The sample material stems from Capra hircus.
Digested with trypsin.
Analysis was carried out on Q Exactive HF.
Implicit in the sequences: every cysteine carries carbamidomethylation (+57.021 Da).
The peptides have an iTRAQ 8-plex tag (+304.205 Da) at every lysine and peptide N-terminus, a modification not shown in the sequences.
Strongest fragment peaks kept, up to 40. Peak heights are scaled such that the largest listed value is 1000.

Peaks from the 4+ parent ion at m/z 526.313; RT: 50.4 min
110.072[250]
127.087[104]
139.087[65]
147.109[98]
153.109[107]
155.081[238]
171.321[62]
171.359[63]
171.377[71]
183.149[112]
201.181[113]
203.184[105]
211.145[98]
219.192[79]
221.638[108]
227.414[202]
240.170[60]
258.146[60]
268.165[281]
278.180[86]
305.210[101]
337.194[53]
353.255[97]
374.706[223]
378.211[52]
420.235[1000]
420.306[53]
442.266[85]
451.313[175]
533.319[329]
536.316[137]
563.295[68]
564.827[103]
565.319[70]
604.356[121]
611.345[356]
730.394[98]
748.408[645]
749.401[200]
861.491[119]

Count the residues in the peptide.
Its length is 14 residues.

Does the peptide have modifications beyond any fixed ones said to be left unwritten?
No, nothing to report.

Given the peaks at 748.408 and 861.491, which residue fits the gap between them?
Here the gap is 113.083, a match for leucine or isoleucine (L/I) with its residue mass of 113.084.

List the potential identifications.
DIASGLIGPLIHCK (very strong)

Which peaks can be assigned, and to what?
420.235 = b1 | 748.408 = b5 | 611.345 = y2 | 533.319 = b2 | 268.165 = int IGP | 110.072 = immonium H | 155.081 = int GP | 374.706 = y3^2 | 451.313 = y1 | 536.316 = y6^2 | 604.356 = b3 | 861.491 = b6 | 183.149 = int PL-CO | 127.087 = int GP-CO | 564.827 = y7^2 | 305.210 = whole tag | 730.394 = b5-H2O | 211.145 = int PL

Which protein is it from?
Ceruloplasmin (CP, A0A452EK60), residues 188 to 201 (shared; other genes: 6).